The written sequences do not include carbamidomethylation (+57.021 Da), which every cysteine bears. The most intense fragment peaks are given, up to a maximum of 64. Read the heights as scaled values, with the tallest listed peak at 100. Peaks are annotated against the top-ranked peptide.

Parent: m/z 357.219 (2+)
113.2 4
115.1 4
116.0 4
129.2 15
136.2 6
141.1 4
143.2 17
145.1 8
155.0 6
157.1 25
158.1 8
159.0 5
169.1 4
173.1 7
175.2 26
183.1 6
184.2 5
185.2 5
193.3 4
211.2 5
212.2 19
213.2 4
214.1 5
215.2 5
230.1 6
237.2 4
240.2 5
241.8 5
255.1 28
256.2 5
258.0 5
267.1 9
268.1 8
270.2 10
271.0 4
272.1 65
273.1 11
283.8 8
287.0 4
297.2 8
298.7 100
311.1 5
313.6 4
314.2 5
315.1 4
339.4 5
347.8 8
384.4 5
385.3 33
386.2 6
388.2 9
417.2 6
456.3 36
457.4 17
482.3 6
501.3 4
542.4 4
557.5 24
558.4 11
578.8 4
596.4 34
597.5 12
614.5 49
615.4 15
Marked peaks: 175.2 (y(1) +R), 272.1 (y(2) +P), 385.3 (y(3) +I), 456.3 (y(4) +A), 557.5 (y(5) +T), 614.5 (y(6) +G), 157.1 (b(2) +VG), 255.1 (y(2)-NH3), 298.7 (y(6)-H2O²⁺), 240.2 (b(3)-H2O), 129.2 (a(2)), 230.1 (a(3)), 386.2 (y(3) 13C), 558.4 (y(5) 13C), 615.4 (y(6) 13C)
Possible sequences:
#1 VGTAIPR - very high
PTMs: none | Chemical formula: C31H56N10O9 | Calculated mass: 712.4232 Da | Intensity explained: 56% | Bonds covered: 6 of 6 | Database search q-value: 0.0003 | Precursor neutral mass: 712.423 Da | Order not shown by the fragments: none

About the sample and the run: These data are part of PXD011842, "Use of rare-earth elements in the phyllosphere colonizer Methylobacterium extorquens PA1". The sample was obtained from Methylorubrum extorquens PA1. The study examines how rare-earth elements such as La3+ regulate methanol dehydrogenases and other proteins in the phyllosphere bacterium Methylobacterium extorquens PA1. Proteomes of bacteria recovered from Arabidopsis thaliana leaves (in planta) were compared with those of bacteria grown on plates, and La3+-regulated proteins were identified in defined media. Proteolytic enzyme: trypsin. Spectra from Orbitrap Fusion, fragmentation method HCD. Fragments were measured at unit resolution, so match them within 0.5 m/z.